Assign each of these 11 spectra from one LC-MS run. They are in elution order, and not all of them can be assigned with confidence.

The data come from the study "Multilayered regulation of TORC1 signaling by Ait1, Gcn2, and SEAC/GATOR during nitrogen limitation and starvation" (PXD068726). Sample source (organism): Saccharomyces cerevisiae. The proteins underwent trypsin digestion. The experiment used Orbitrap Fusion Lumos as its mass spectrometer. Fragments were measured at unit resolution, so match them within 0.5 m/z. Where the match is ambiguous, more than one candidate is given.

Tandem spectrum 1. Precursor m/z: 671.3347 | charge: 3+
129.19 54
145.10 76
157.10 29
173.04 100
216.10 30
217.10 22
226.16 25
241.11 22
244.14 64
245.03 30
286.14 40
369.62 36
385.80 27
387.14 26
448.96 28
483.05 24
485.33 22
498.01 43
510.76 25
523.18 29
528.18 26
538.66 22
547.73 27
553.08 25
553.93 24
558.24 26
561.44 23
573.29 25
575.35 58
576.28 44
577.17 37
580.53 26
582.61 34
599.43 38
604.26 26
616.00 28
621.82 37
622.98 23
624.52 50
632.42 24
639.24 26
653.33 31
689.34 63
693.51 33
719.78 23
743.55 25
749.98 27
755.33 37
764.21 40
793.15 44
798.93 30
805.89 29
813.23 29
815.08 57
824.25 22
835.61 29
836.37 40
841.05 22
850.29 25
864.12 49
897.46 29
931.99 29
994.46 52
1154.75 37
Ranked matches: {"TAITASSKEEPSAARTS[Phospho]PK": "fairly confident", "TAITASSKEEPSAART[Phospho]SPK": "doubtful"}
Modifications: phosphorylation on S17 | Elemental formula: C80H139N24O34P | Matched intensity: 32% | Bond coverage: 7 of 18 | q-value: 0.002 | Protein: Coronin-like protein (CRN1, Q06440) | Residues: 585-603
Explained peaks, taking the likeliest candidate: 244.14 = y2 | 897.46 = y8 | 994.46 = y9 | 498.01 = y9++ | 813.23 = y15++ | 864.12 = y16++ | 173.04 = b2 | 286.14 = b3 | 387.14 = b4 | 632.42 = b7 | 558.24 = b11++ | 226.16 = y2-H2O | 157.10 = y3-H3PO4++ | 815.08 = y16-H3PO4++ | 145.10 = a2 | 604.26 = a7

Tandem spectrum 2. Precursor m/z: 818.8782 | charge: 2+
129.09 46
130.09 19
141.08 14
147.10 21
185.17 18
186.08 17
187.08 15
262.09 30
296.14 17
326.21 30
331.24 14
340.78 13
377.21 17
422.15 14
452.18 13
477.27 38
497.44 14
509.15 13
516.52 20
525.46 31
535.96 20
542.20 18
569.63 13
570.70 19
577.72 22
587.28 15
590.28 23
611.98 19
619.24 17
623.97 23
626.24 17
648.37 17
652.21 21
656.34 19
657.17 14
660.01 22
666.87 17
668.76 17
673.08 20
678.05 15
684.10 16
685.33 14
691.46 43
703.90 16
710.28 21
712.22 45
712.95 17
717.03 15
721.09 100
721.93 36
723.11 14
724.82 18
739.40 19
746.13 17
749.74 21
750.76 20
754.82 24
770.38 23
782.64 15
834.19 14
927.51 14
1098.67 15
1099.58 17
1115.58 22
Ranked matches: {"GT[Phospho]GKS[Phospho]NKITITNDK": "leaning", "GT[Phospho]GKSNKIT[Phospho]ITNDK": "doubtful"}
Explained peaks, taking the likeliest candidate: 147.10 = y1 | 262.09 = y2 | 477.27 = y4 | 590.28 = y5 | 691.46 = y6 | 296.14 = b3 | 129.09 = y1-H2O | 1115.58 = y10-H3PO4 | 141.08 = b2-H3PO4 | 326.21 = b4-H3PO4

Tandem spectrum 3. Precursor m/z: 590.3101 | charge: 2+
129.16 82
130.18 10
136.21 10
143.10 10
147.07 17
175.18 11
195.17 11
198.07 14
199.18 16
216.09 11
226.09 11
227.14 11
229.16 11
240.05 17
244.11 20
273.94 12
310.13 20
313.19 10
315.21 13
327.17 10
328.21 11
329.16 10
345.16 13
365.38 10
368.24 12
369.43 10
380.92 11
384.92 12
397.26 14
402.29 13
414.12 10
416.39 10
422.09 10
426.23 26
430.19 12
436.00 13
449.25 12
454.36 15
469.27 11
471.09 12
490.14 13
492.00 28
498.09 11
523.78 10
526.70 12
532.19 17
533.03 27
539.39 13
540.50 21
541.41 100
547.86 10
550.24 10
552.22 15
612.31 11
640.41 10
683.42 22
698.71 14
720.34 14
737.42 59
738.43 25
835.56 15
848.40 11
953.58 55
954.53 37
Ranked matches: {"KSEPTIIS[Phospho]PK": "fairly confident", "KSEPT[Phospho]IISPK": "doubtful"}
Modifications: phosphorylation on S8 | Elemental formula: C49H87N12O19P | Matched intensity: 48% | Bond coverage: 4 of 9 | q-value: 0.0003 | Protein: Actin-binding protein (ABP1, P15891) | Residues: 382-391
Explained peaks, taking the likeliest candidate: 147.07 = y1 | 244.11 = y2 | 835.56 = y7 | 216.09 = b2 | 345.16 = b3 | 129.16 = y1-H2O | 226.09 = y2-H2O | 227.14 = y2-NH3 | 313.19 = y3-H3PO4 | 426.23 = y4-H3PO4 | 539.39 = y5-H3PO4 | 640.41 = y6-H3PO4 | 737.42 = y7-H3PO4 | 953.58 = y9-H3PO4 | 198.07 = b2-H2O | 199.18 = b2-NH3 | 327.17 = b3-H2O | 328.21 = b3-NH3 | 541.41 = precursor-H3PO4++ | 954.53 = y9-H3PO4 isotope

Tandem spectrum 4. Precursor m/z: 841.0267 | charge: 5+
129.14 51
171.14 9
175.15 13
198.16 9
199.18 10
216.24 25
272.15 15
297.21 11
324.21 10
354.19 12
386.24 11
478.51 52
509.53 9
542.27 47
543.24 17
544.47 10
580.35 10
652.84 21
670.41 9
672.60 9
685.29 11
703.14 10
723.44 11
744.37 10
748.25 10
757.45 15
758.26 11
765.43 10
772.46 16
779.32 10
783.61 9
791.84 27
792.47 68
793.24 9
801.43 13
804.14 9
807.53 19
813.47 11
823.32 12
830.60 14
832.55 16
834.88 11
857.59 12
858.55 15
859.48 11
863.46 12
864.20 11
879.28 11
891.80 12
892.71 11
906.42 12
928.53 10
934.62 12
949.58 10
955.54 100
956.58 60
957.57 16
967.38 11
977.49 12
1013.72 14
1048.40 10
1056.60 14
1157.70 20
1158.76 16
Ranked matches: {"SKTS[Phospho]PIISTAHTPQQVAQS[Phospho]PKAPAQETVTTPTSKPAQAR": "tentative", "SKTS[Phospho]PIISTAHTPQQVAQSPKAPAQET[Phospho]VTTPTSKPAQAR": "doubtful"}
Explained peaks, taking the likeliest candidate: 175.15 = y1 | 542.27 = y5 | 670.41 = y6 | 757.45 = y7 | 858.55 = y8 | 955.54 = y9 | 478.51 = y9++ | 1056.60 = y10 | 1157.70 = y11 | 792.47 = y22+++ | 216.24 = b2 | 807.53 = b7 | 765.43 = b14++ | 198.16 = b2-H2O | 199.18 = b2-NH3 | 386.24 = b4-H3PO4 | 977.49 = b9-H2O | 652.84 = b12++ or b13-H3PO4++ | 543.24 = y5 isotope | 956.58 = y9 isotope | 1158.76 = y11 isotope

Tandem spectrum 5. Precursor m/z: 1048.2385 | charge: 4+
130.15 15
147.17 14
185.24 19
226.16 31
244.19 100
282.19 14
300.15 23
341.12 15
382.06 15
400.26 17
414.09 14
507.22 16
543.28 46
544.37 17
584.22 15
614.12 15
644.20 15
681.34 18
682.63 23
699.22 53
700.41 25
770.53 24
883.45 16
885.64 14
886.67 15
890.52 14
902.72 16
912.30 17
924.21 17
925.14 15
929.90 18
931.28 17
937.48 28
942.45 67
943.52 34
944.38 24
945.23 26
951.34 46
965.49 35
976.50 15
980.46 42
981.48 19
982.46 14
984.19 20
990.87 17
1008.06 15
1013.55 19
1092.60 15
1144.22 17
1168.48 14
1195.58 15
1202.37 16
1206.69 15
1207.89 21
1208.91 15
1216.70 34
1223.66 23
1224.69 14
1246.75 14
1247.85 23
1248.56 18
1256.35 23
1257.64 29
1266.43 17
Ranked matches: {"ENDTTTTTNTTLQDRRDSDNAVHAAAS[Phospho]PLAPSNTPSDPK": "tentative", "ENDTTTTTNTTLQDRRDS[Phospho]DNAVHAAASPLAPSNTPSDPK": "doubtful", "ENDT[Phospho]TTTTNTTLQDRRDSDNAVHAAASPLAPSNTPSDPK": "doubtful", "ENDTT[Phospho]TTTNTTLQDRRDSDNAVHAAASPLAPSNTPSDPK": "doubtful"}
Explained peaks, taking the likeliest candidate: 147.17 = y1 | 244.19 = y2 | 543.28 = y5 | 942.45 = y9 | 1013.55 = y10 | 507.22 = y10++ | 1223.66 = y12 | 885.64 = y25+++ | 130.15 = y1-NH3 | 226.16 = y2-H2O | 341.12 = b3-H2O or y3-H2O | 644.20 = y6 or b6-H2O | 1216.70 = b34+++ or b22-H2O++ | 544.37 = y5 isotope | 943.52 = y9 isotope | 1224.69 = y12 isotope

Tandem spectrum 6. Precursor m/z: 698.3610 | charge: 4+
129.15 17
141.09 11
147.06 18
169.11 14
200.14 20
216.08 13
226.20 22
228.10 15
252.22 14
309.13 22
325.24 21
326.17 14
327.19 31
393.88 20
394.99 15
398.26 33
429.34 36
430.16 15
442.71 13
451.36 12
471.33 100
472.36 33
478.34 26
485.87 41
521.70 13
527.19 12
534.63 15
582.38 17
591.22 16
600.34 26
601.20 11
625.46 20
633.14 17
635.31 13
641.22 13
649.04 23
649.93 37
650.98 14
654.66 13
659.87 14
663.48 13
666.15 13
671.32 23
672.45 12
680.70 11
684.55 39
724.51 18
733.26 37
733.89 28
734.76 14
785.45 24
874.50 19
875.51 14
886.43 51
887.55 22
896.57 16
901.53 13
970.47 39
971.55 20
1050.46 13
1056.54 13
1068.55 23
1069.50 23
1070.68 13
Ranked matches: {"S[Phospho]PRQPTHAIPTQAPATGITNAEPQVK": "fairly confident"}
Modifications: phosphorylation on S1 | Elemental formula: C117H193N36O41P | Matched intensity: 58% | Bond coverage: 12 of 25 | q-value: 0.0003 | Protein: General transcriptional corepressor CYC8 (CYC8, P14922) | Residues: 710-735
Explained peaks: 147.06 = y1 | 471.33 = y4 | 600.34 = y5 | 671.32 = y6 | 785.45 = y7 | 886.43 = y8 | 1056.54 = y10 | 663.48 = y13++ | 442.71 = b7++ | 478.34 = b8++ | 1068.55 = b9 | 896.57 = b17++ | 129.15 = y1-H2O | 582.38 = y5-H2O | 226.20 = b4-H3PO4++ | 325.24 = b6-H3PO4++ | 393.88 = b7-H3PO4++ | 429.34 = b8-H3PO4++ | 970.47 = b9-H3PO4 | 1050.46 = b9-H2O | 485.87 = b9-H3PO4++ | 649.04 = b12-H3PO4++ | 684.55 = b13-H3PO4++ | 724.51 = b13-H2O++ | 733.26 = b13++ or b14-H3PO4++ | 472.36 = y4 isotope | 601.20 = y5 isotope | 672.45 = y6 isotope | 887.55 = y8 isotope | 971.55 = b9-H3PO4 isotope

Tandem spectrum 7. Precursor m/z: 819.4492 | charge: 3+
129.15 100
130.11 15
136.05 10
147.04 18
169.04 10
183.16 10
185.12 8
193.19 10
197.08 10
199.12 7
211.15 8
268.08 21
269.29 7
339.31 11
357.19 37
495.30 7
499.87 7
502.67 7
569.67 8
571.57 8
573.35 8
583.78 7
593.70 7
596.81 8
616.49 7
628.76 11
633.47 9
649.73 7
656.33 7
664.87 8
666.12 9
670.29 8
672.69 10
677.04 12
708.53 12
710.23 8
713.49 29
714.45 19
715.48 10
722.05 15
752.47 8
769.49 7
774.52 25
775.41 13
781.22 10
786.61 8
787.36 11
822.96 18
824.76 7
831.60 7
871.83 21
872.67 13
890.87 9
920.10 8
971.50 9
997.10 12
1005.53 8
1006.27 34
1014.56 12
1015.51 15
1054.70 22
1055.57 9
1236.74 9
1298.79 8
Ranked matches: {"GYKPVAVPART[Phospho]PANAAVPASTPLK": "tentative", "GY[Phospho]KPVAVPARTPANAAVPASTPLK": "doubtful"}
Protein: Pyruvate decarboxylase isozyme 1 (PDC1, P06169) | Residues: 343-366
Explained peaks, taking the likeliest candidate: 147.04 = y1 | 357.19 = y3 | 713.49 = y7 | 1236.74 = y13 | 1006.27 = y20++ | 1054.70 = y21++ | 129.15 = y1-H2O | 997.10 = y20-H2O++ | 193.19 = a2 | 787.36 = b15++ or y15++ | 822.96 = y16++ or b16++ | 136.05 = immonium Y

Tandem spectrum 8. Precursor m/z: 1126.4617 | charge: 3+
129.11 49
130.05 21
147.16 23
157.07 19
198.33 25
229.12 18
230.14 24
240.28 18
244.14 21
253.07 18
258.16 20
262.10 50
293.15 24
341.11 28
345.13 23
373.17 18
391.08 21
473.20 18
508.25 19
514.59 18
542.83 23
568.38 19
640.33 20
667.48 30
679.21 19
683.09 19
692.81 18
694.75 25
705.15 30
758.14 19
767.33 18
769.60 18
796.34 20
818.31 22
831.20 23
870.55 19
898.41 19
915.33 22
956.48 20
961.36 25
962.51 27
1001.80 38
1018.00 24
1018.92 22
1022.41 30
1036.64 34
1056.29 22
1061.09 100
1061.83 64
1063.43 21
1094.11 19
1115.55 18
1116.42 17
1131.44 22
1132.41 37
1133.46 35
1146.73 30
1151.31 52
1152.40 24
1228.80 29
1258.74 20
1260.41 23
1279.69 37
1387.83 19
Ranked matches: {"TQS[Phospho]SESRLY[Phospho]ELSAEDLEKEEEEEDEDK": "doubtful", "TQSS[Phospho]ESRLY[Phospho]ELSAEDLEKEEEEEDEDK": "doubtful", "TQS[Phospho]S[Phospho]ESRLYELSAEDLEKEEEEEDEDK": "doubtful", "TQSSES[Phospho]RLY[Phospho]ELSAEDLEKEEEEEDEDK": "doubtful"}
Explained peaks, taking the likeliest candidate: 147.16 = y1 | 262.10 = y2 | 391.08 = y3 | 1022.41 = y8 | 1151.31 = y9 | 1279.69 = y10 | 640.33 = y10++ | 962.51 = y16++ | 230.14 = b2 | 915.33 = b22+++ | 129.11 = y1-H2O | 244.14 = y2-H2O | 373.17 = y3-H2O | 758.14 = b13-H3PO4++ | 1258.74 = b21-H3PO4++ | 1387.83 = b23-H3PO4++ | 1094.11 = precursor-H3PO4+++ | 1152.40 = y9 isotope

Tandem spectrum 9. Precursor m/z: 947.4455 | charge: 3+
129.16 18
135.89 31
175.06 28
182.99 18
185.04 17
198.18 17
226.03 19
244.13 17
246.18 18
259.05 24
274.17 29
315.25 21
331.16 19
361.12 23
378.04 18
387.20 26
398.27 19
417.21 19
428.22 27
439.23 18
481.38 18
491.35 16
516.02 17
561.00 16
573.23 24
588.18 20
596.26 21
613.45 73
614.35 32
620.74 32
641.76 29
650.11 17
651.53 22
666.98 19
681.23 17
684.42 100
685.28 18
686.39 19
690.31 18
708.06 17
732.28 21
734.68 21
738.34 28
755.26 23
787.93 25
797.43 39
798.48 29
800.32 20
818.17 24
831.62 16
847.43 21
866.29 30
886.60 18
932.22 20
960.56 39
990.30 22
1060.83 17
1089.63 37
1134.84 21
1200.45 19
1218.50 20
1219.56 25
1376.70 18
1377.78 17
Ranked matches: {"IC[Carbamidomethyl]S[Phospho]DGFRTNSFVGTEEYIAPEVIR": "tentative", "IC[Carbamidomethyl]SDGFRTNS[Phospho]FVGTEEYIAPEVIR": "doubtful", "IC[Carbamidomethyl]SDGFRTNS[Phospho]FVGTEEYLAPEVIR": "doubtful", "IC[Carbamidomethyl]SDGFRT[Phospho]NSFVGTEEYIAPEVIR": "doubtful"}
Explained peaks, taking the likeliest candidate: 175.06 = y1 | 387.20 = y3 | 613.45 = y5 | 684.42 = y6 | 797.43 = y7 | 960.56 = y8 | 1089.63 = y9 | 1376.70 = y12 | 738.34 = y13++ | 274.17 = b2 | 561.00 = b10-H3PO4++ | 246.18 = a2 | 1200.45 = b10-H2O or y21++ | 1218.50 = b10 or y10 | 135.89 = immonium Y | 614.35 = y5 isotope | 685.28 = y6 isotope | 1377.78 = y12 isotope

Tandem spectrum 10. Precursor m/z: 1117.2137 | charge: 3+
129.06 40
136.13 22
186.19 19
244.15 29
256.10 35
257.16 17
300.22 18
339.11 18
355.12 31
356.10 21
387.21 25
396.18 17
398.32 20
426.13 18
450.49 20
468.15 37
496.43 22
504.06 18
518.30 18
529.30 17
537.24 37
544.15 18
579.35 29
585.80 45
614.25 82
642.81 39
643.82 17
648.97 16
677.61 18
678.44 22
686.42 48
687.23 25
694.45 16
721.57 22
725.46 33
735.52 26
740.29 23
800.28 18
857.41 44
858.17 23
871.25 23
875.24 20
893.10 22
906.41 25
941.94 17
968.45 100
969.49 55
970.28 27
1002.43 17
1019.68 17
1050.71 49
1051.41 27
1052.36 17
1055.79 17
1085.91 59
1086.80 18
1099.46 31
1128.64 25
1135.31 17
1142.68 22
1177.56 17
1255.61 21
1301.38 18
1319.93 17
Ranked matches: {"RRFS[Phospho]ITEEAIADNLDAAEDAIPEQPLEQK": "leaning", "RRFSIT[Phospho]EEAIADNLDAAEDAIPEQPLEQK": "doubtful"}
Protein: Multifunctional protein URA2 (URA2, P07259) | Residues: 1854-1882
Explained peaks, taking the likeliest candidate: 614.25 = y5 | 871.25 = y7 | 968.45 = y8 | 740.29 = b5 | 585.80 = b9++ | 735.52 = b12++ | 906.41 = b15++ | 941.94 = b16++ | 1135.31 = b20++ | 387.21 = y3-NH3 | 529.30 = b4-H3PO4 | 537.24 = b9-H3PO4++ | 686.42 = b12-H3PO4++ | 857.41 = b15-H3PO4++ | 893.10 = b16-H3PO4++ | 1050.71 = b19-H3PO4++ | 1085.91 = b20-H3PO4++ | 1142.68 = b21-H3PO4++ | 1319.93 = b24-H3PO4++ | 129.06 = a1 or y1-H2O | 1099.46 = b8 or b19++ | 969.49 = y8 isotope

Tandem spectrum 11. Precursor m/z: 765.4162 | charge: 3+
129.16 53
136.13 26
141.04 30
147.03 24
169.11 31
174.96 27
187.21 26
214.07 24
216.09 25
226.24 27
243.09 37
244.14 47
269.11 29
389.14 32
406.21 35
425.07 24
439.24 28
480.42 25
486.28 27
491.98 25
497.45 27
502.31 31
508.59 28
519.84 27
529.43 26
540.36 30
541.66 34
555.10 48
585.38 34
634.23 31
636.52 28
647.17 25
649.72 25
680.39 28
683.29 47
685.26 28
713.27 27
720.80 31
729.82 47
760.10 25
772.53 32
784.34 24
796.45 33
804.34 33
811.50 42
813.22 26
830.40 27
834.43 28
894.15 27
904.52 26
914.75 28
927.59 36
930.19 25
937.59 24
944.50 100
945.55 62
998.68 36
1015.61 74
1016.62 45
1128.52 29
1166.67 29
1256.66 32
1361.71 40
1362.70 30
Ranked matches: {"KTS[Phospho]TGLQLEQLANTNLLTIR": "tentative", "KT[Phospho]STGLQLEQLANTNLLTIR": "doubtful", "KTST[Phospho]GLQLEQLANTNLLTIR": "doubtful"}
Protein: Uncharacterized RNA-binding protein YGR250C (YGR250C, P53316) | Residues: 42-61
Explained peaks, taking the likeliest candidate: 174.96 = y1 | 389.14 = y3 | 502.31 = y4 | 830.40 = y7 | 944.50 = y8 | 1015.61 = y9 | 508.59 = y9++ | 1128.52 = y10 | 1256.66 = y11 | 555.10 = b5 | 796.45 = b7 | 519.84 = b9++ | 1166.67 = b10 | 811.50 = b8-H3PO4 | 406.21 = b8-H3PO4++ | 904.52 = b17-H3PO4++ | 945.55 = y8 isotope | 1016.62 = y9 isotope